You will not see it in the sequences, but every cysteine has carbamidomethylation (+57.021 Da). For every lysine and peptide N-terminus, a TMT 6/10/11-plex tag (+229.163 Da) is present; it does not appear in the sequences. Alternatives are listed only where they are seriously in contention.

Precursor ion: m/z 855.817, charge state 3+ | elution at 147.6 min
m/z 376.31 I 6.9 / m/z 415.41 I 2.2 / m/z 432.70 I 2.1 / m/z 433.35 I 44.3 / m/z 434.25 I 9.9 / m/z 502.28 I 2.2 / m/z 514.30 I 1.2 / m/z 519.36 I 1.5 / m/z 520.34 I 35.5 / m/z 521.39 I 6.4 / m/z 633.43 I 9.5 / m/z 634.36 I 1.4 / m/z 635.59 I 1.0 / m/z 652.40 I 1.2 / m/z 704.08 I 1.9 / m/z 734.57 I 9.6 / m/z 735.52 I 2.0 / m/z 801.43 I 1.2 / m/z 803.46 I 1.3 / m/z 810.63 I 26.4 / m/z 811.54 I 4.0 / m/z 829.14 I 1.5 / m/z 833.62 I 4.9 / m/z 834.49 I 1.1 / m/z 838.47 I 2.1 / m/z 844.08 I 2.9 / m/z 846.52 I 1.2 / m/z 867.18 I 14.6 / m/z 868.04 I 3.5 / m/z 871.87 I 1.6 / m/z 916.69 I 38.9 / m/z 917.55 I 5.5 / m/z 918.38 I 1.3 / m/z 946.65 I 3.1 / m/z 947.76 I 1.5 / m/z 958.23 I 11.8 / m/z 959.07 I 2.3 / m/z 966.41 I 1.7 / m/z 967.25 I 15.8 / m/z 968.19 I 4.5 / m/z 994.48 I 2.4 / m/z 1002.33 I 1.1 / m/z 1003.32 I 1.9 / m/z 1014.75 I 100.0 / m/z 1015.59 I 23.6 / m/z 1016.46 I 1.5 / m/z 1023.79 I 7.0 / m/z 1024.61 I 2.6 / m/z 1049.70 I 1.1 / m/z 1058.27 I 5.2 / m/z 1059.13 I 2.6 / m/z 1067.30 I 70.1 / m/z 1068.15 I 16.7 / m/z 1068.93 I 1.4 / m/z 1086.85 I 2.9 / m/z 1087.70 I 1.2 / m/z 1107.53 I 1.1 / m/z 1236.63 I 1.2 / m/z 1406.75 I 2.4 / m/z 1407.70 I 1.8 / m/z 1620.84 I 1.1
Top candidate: FQQM(+15.99)DVLEGLNVLVTISGK
Confidence: 99%
Other contenders: none close
Modified residues: oxidation on M4 | Molecular formula: C109[13C]8H195N25[15N]2O34S | Calculated mass: 2564.4290 Da | Share of listed intensity explained: 81% | Cleavages seen: 9 of 18 | Residues the ladder does not order: F1-V6, L7-E8, G9-L10, N11-V12, T15-I16
Annotation:
m/z 376.31 I 6.9 <y1> / m/z 415.41 I 2.2 <y2-18> / m/z 432.70 I 2.1 <n/a> / m/z 433.35 I 44.3 <y2> / m/z 434.25 I 9.9 <y2+i> / m/z 502.28 I 2.2 <y3-18> / m/z 514.30 I 1.2 <n/a> / m/z 519.36 I 1.5 <n/a> / m/z 520.34 I 35.5 <y3> / m/z 521.39 I 6.4 <y3+i> / m/z 633.43 I 9.5 <y4 or b3> / m/z 634.36 I 1.4 <n/a> / m/z 635.59 I 1.0 <n/a> / m/z 652.40 I 1.2 <n/a> / m/z 704.08 I 1.9 <n/a> / m/z 734.57 I 9.6 <y5> / m/z 735.52 I 2.0 <y5+i> / m/z 801.43 I 1.2 <n/a> / m/z 803.46 I 1.3 <n/a> / m/z 810.63 I 26.4 <b12(2+)> / m/z 811.54 I 4.0 <n/a> / m/z 829.14 I 1.5 <n/a> / m/z 833.62 I 4.9 <y6> / m/z 834.49 I 1.1 <y6+i> / m/z 838.47 I 2.1 <n/a> / m/z 844.08 I 2.9 <n/a> / m/z 846.52 I 1.2 <n/a> / m/z 867.18 I 14.6 <b13(2+)> / m/z 868.04 I 3.5 <n/a> / m/z 871.87 I 1.6 <n/a> / m/z 916.69 I 38.9 <b14(2+)> / m/z 917.55 I 5.5 <n/a> / m/z 918.38 I 1.3 <n/a> / m/z 946.65 I 3.1 <y7> / m/z 947.76 I 1.5 <y7+i> / m/z 958.23 I 11.8 <b15-18(2+) or y16-18(2+)> / m/z 959.07 I 2.3 <n/a> / m/z 966.41 I 1.7 <n/a> / m/z 967.25 I 15.8 <y16(2+) or b15(2+)> / m/z 968.19 I 4.5 <n/a> / m/z 994.48 I 2.4 <b6> / m/z 1002.33 I 1.1 <n/a> / m/z 1003.32 I 1.9 <n/a> / m/z 1014.75 I 100.0 <b16-18(2+)> / m/z 1015.59 I 23.6 <n/a> / m/z 1016.46 I 1.5 <n/a> / m/z 1023.79 I 7.0 <b16(2+)> / m/z 1024.61 I 2.6 <n/a> / m/z 1049.70 I 1.1 <n/a> / m/z 1058.27 I 5.2 <b17-18(2+)> / m/z 1059.13 I 2.6 <n/a> / m/z 1067.30 I 70.1 <b17(2+)> / m/z 1068.15 I 16.7 <n/a> / m/z 1068.93 I 1.4 <n/a> / m/z 1086.85 I 2.9 <n/a> / m/z 1087.70 I 1.2 <n/a> / m/z 1107.53 I 1.1 <n/a> / m/z 1236.63 I 1.2 <b8> / m/z 1406.75 I 2.4 <b10> / m/z 1407.70 I 1.8 <b10+i> / m/z 1620.84 I 1.1 <n/a>

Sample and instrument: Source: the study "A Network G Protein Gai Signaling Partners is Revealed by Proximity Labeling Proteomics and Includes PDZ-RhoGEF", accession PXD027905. This sample is of Homo sapiens origin. The protease here was trypsin. MS2 spectra: CID, acquired on Orbitrap Fusion. Fragments were measured at unit resolution, so match them within 0.5 m/z.